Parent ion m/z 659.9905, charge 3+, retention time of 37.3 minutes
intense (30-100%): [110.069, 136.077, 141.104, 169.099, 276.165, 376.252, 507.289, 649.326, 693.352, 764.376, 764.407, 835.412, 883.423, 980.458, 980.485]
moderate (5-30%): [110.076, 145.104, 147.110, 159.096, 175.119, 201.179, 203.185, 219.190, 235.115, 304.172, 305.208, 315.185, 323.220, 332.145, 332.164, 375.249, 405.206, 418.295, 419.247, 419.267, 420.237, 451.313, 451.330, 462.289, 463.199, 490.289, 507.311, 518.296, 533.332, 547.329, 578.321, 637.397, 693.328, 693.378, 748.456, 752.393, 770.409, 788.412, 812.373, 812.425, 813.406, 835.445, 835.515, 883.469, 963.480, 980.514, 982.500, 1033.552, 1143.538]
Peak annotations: 175.119: y1 +R | 276.165: y2 +T | 405.206: y3 +E | 518.296: y4 +L | 649.326: y5 +M | 883.423: y7 +AY | 980.485: y8 +P | 1143.538: y9 +Y | 376.252: b1 +(+304.21)-A | 507.289: b2 +M | 578.321: b3 +A | 693.352: b4 +D | 835.445: b6 +AA | 463.199: internal PAYM | 136.077: immonium Y
Putative peptide: (+304.21)-AMADAAYPAYMLETR
Probability: 0.99
PTMs: an iTRAQ 8-plex tag on the N-terminus
Molecular formula: C80[13C]7H136N21[15N]O26S2
Intensity explained: 35%
Order not fixed by the main ion series: A9-Y10

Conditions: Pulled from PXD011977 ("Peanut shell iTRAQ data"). Sample source (organism): Arachis hypogaea. Experimental condition: run type: fraction series; material: shell; extract: high-pH reversed-phase peptide fraction; itraq channels: mixed treatment conditions. For digestion, trypsin was used. Spectra from TripleTOF 5600.